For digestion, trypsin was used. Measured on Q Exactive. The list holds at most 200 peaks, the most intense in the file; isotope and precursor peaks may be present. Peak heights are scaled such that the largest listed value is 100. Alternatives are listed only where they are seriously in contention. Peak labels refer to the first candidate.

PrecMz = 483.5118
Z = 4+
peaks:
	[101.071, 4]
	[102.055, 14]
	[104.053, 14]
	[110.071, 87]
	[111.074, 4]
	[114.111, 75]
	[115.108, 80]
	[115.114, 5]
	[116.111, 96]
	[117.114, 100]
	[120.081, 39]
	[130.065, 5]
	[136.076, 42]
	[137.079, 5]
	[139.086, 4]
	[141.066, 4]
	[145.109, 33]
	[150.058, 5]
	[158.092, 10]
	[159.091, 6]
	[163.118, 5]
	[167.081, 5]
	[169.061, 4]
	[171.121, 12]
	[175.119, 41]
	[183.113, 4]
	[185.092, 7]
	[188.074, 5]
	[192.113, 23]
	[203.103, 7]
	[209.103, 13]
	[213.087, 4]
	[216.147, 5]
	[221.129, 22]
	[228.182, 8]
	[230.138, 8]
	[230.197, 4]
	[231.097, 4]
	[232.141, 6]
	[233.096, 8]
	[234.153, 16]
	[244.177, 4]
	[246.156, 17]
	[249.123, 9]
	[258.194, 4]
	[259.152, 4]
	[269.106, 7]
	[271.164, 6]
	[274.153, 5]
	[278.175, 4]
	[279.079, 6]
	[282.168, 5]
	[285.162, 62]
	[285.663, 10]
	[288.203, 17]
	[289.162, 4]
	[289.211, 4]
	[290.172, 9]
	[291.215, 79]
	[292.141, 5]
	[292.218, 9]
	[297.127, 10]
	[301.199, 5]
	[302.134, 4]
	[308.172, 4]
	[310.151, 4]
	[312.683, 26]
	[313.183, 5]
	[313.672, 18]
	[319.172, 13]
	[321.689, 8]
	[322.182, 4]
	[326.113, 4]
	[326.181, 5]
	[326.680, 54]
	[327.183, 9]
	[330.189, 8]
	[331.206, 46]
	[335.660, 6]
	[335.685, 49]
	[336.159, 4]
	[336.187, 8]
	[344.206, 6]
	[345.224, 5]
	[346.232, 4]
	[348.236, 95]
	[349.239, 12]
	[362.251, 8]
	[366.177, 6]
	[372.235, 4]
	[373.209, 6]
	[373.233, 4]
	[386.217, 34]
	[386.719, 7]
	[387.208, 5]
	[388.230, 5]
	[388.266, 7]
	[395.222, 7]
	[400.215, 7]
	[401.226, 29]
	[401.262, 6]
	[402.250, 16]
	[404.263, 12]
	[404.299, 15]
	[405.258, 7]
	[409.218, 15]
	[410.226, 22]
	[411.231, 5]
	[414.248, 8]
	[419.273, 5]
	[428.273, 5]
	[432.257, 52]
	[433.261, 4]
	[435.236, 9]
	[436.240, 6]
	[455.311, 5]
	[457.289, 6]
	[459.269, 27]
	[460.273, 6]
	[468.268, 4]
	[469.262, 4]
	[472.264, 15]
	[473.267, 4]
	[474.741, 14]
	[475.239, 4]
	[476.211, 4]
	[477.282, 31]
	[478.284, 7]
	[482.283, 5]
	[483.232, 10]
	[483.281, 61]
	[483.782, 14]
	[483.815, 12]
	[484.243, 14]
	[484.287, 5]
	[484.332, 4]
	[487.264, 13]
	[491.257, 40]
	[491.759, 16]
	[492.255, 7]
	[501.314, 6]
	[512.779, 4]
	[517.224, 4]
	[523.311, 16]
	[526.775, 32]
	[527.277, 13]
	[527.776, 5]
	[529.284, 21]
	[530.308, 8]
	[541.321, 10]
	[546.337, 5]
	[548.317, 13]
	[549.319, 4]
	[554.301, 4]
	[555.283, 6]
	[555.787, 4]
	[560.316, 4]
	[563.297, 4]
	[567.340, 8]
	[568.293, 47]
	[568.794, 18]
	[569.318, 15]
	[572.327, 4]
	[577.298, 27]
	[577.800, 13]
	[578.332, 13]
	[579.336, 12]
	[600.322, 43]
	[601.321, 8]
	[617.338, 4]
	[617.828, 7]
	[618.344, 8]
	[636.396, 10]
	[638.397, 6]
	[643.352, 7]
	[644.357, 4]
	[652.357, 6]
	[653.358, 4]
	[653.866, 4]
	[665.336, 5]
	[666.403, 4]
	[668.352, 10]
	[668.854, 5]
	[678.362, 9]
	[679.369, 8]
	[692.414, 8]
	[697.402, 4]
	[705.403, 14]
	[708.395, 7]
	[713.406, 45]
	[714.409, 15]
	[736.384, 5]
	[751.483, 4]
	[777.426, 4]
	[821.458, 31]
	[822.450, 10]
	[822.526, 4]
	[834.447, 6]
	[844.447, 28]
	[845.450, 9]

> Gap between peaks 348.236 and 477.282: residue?
Taking the difference yields 129.046, in agreement with glutamate (E), residue mass 129.043.

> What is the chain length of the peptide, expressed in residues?
17 residues.

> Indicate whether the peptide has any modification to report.
Yes. Mods: an iTRAQ 4-plex tag on the N-terminus and an iTRAQ 4-plex tag on K17.

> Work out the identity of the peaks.
291.215 (y1); 348.236 (y2); 477.282 (y3); 578.332 (y4); 487.264 (y13+++); 216.147 (b1); 330.189 (b2); 401.226 (b3); 472.264 (b4); 529.284 (b5); 600.322 (b6); 713.406 (b7); 844.447 (b8); 491.257 (b9++); 526.775 (b10++); 577.298 (b11++); 331.206 (y2-NH3); 459.269 (y3-H2O); 230.138 (y3-H2O++); 560.316 (y4-H2O); 568.293 (b11-H2O++); 617.828 (b12-H2O++); 668.352 (b13-H2O++); 373.233 (a3); 572.327 (a6); 185.092 (int TT-H2O); 203.103 (int TT); 209.103 (int HA); 213.087 (int TE-H2O); 231.097 (int TE); 269.106 (int MH); 292.141 (int HAT-H2O); 310.151 (int HAT); 373.209 (int ATVT); 409.218 (int HATV); 102.055 (immonium E); 104.053 (immonium M); 110.071 (immonium H); 145.109 (cleaved tag); 114.111 (reporter); 115.108 (reporter); 115.114 (reporter); 116.111 (reporter); 117.114 (reporter); 111.074 (immonium H iso1); 292.218 (y1 iso1); 349.239 (y2 iso1); 460.273 (y3-H2O iso1); 473.267 (b4 iso1); 478.284 (y3 iso1); 491.759 (b9++ iso1); 527.277 (b10++ iso1); 527.776 (b10++ iso2); 568.794 (b11-H2O++ iso1); 577.800 (b11++ iso1); 601.321 (b6 iso1); 668.854 (b13-H2O++ iso1); 714.409 (b7 iso1); 845.450 (b8 iso1)

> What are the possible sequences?
(itraq4)-ANAAGALMHATVTTEGK(itraq4) (prob. 99%)

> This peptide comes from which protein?
Radial spoke head 14 homolog (Rsph14, Q9D3W1), residues 247 to 263.

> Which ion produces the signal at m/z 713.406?
Identity of m/z 713.406: b7 - the first 7 residues (ANAAGAL), charge 1+.

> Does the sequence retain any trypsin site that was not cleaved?
None were missed.